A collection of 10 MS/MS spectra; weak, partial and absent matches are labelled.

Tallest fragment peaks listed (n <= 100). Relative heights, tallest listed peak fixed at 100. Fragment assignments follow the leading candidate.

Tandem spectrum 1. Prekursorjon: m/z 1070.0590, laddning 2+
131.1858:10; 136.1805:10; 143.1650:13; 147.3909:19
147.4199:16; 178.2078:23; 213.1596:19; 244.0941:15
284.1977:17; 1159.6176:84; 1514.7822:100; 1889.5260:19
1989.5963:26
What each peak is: {"1159.62": "y11", "213.16": "b2", "284.20": "b3"}
Putative peptide: VLAVQDPADAPAGMSDILLSR [60%]

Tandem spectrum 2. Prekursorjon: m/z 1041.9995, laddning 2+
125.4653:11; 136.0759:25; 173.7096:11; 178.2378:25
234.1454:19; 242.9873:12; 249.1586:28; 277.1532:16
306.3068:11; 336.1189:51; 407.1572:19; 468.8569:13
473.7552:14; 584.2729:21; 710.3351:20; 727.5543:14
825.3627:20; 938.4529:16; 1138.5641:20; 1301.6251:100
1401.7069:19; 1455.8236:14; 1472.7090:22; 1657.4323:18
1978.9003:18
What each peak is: {"234.15": "y2", "710.34": "y6", "825.36": "y7", "938.45": "y8", "1138.56": "y10", "1301.63": "y11", "277.15": "b2", "249.16": "a2", "336.12": "int YDG", "407.16": "int DGYA", "136.08": "imm(Y)"}
Putative peptide: LYDGYAVYSLLDDDFVSK [90%]
Modifications: none
Theoretical neutral mass: 2081.9834 Da
Share of listed intensity explained: 60%
Order taken from the database: L1-Y2, D3-V7, S9-L10, D13-V16, S17-K18

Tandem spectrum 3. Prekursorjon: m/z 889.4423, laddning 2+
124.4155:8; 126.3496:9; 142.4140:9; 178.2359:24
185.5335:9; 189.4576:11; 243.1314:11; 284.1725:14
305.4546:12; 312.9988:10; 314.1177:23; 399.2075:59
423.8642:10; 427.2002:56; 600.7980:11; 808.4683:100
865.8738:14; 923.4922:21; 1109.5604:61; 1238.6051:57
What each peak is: {"284.17": "y2", "808.47": "y7", "923.49": "y8", "1109.56": "y10", "1238.61": "y11", "314.12": "b3", "427.20": "b4", "399.21": "a4"}
Putative peptide: [-17.0265]-QMALLEADDPVSQLHK [90%]
Modifications: cyclisation to pyroglutamate on the N-terminus
Theoretical neutral mass: 1776.8716 Da
Share of listed intensity explained: 74%
Order taken from the database: Q1-A3, A7-D8, P10-L14, H15-K16

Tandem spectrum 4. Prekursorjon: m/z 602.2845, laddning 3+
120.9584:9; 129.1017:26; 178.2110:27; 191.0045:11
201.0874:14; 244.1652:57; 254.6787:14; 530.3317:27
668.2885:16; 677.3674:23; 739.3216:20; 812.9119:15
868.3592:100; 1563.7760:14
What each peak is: {"244.17": "y2", "530.33": "y5", "677.37": "y6", "201.09": "b2", "668.29": "b6", "739.32": "b7", "868.36": "b8", "129.10": "y1-H2O"}
Putative peptide: EAHGC[+57.0215]LAELM[+15.9949]M[+15.9949]TGKPK [90%]
Modifications: carbamidomethylation on C5, oxidation on M10 and oxidation on M11
Theoretical neutral mass: 1803.8318 Da
Share of listed intensity explained: 76%
Order taken from the database: E1-A2, H3-L6, L9-M10, T12-K14, P15-K16

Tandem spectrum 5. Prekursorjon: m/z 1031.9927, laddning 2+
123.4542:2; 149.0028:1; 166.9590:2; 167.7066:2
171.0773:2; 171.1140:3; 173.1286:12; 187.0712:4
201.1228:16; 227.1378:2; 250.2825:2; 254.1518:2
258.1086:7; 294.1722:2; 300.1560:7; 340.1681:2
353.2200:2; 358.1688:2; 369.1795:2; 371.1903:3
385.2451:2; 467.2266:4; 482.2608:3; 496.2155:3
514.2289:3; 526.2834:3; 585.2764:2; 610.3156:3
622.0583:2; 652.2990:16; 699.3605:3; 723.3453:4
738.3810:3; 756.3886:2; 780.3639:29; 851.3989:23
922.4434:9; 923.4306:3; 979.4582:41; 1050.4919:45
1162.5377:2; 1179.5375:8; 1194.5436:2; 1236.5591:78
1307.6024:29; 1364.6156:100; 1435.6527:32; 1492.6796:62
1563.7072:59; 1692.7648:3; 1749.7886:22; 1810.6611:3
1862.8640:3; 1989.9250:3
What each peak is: {"467.23": "y3", "652.30": "y5", "723.35": "y6", "780.36": "y7", "851.40": "y8", "922.44": "y9", "979.46": "y10", "1050.49": "y11", "1179.54": "y12", "1236.56": "y13", "1307.60": "y14", "1364.62": "y15", "1435.65": "y16", "1492.68": "y17", "1563.71": "y18", "1692.76": "y19", "1749.79": "y20", "1862.86": "y21", "201.12": "b2", "699.36": "b8", "756.39": "b9", "923.43": "y21-NH3++", "353.22": "b4-H2O", "482.26": "b5-H2O", "610.32": "b7-H2O", "738.38": "b9-H2O", "173.13": "a2", "171.11": "int LG", "187.07": "int GE", "258.11": "int GEA", "300.16": "int LGE", "371.19": "int LGEA"}
Putative peptide: SLLGEAGAGAGEAGAAGAGQYRE [99%]
Modifications: none
Theoretical neutral mass: 2061.9716 Da
Share of listed intensity explained: 93%
Species: Trichoplusia ni
Order taken from the database: S1-L2, G19-Q20, Y21-E23

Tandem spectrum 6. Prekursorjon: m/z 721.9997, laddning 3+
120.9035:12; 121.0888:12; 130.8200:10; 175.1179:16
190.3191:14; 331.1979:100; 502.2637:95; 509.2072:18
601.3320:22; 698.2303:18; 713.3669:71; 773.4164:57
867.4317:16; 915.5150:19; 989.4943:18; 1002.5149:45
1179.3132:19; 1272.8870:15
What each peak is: {"175.12": "y1", "502.26": "y4", "601.33": "y5", "773.42": "y7", "989.49": "y9", "713.37": "b6"}
Putative peptide: KNNLENEDAM[+15.9949]DTTAVPTER [90%]
Modifications: oxidation on M10
Theoretical neutral mass: 2162.9750 Da
Share of listed intensity explained: 48%
Species: Trichoplusia ni
Order taken from the database: K1-N6, E7-M10, D11-T12, T13-A14, P16-E18

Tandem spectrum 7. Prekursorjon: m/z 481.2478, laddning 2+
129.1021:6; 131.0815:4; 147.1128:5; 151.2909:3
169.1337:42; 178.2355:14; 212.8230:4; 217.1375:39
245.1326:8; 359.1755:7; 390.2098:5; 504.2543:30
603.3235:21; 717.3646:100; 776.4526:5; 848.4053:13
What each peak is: {"390.21": "y4", "504.25": "y5", "603.32": "y6", "717.36": "y7", "848.41": "y8", "245.13": "b2", "359.18": "b3", "217.14": "a2"}
Putative peptide: LMNVNSGAR [99%]
Modifications: none
Theoretical neutral mass: 960.4811 Da
Share of listed intensity explained: 73%
Species: Trichoplusia ni
Order taken from the database: S6-R9

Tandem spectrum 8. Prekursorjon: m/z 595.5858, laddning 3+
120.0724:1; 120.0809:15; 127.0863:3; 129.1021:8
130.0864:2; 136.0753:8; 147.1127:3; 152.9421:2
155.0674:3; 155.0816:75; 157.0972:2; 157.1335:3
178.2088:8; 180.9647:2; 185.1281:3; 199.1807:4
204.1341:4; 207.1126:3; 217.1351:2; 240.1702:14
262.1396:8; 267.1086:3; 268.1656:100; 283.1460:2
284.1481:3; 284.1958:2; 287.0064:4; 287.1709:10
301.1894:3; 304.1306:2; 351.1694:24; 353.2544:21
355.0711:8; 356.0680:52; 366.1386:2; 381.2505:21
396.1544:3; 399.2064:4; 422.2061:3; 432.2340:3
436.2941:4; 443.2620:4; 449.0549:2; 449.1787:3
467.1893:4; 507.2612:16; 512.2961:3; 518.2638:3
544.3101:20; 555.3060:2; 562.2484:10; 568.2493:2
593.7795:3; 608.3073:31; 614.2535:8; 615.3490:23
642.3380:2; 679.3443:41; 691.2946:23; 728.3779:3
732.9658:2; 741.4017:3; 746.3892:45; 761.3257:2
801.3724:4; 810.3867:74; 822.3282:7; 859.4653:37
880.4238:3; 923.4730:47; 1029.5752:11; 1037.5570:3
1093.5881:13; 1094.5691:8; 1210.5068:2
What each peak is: {"147.11": "y1", "262.14": "y2", "562.25": "y5", "691.29": "y6", "822.33": "y7", "267.11": "b2", "396.15": "b3", "467.19": "b4", "614.25": "b5", "761.33": "b6", "129.10": "y1-H2O", "130.09": "y1-NH3", "449.18": "b4-H2O", "120.08": "imm(F)"}
Putative peptide: EHEAFFTTMEANDDK [90%]
Modifications: none
Theoretical neutral mass: 1783.7359 Da
Share of listed intensity explained: 11%
Species: Trichoplusia ni
Order taken from the database: E1-H2, A11-D13

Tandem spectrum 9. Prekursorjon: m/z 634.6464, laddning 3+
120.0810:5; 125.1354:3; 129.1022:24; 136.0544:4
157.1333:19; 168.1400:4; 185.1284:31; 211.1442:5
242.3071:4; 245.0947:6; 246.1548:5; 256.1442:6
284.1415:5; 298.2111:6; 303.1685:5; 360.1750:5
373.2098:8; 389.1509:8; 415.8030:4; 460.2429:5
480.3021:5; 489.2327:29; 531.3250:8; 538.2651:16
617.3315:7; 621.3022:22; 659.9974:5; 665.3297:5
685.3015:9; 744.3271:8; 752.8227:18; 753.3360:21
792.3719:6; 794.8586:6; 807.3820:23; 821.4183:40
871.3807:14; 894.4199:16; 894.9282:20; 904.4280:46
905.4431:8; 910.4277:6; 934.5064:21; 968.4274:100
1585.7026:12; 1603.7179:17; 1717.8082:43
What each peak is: {"246.15": "y2", "538.27": "y4", "685.30": "y5", "871.38": "y6", "968.43": "y7", "821.42": "b7", "934.51": "b8", "621.30": "y5-CH4SO", "807.38": "y6-CH4SO", "904.43": "y7-CH4SO", "489.23": "int PLYD", "120.08": "imm(F)"}
Putative peptide: GFKPLYDIPWM[+15.9949]YEAR [90%]
Modifications: oxidation on M11
Theoretical neutral mass: 1900.9182 Da
Share of listed intensity explained: 48%
Order taken from the database: G1-D7, Y12-E13, A14-R15

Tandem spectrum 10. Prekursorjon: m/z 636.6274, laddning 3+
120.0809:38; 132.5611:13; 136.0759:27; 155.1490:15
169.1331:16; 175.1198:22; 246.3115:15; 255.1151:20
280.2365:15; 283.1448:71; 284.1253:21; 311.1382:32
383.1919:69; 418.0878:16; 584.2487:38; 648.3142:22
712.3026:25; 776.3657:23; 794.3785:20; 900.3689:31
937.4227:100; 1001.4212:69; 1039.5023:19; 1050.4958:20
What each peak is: {"175.12": "y1", "584.25": "y4", "712.30": "y5", "900.37": "y7", "1001.42": "y8", "311.14": "b2", "794.38": "b7", "937.42": "y8-CH4SO", "1050.50": "y9-CH4SO", "776.37": "b7-H2O", "283.14": "a2", "284.13": "int PGE", "383.19": "int PGEV", "120.08": "imm(F)", "136.08": "imm(Y)"}
Putative peptide: FYTPGEVITGMQDFM[+15.9949]R [90%]
Modifications: oxidation on M15
Theoretical neutral mass: 1906.8594 Da
Share of listed intensity explained: 80%
Species: Trichoplusia ni
Order taken from the database: F1-Y2, T3-V7, G10-M11, D13-M15

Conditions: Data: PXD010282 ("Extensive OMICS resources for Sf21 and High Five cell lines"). Species in the dataset: Spodoptera frugiperda and Trichoplusia ni. The digesting enzyme was trypsin. Peaks come from MaxQuant's processed lists, in which most multiply charged fragments are given as 1+.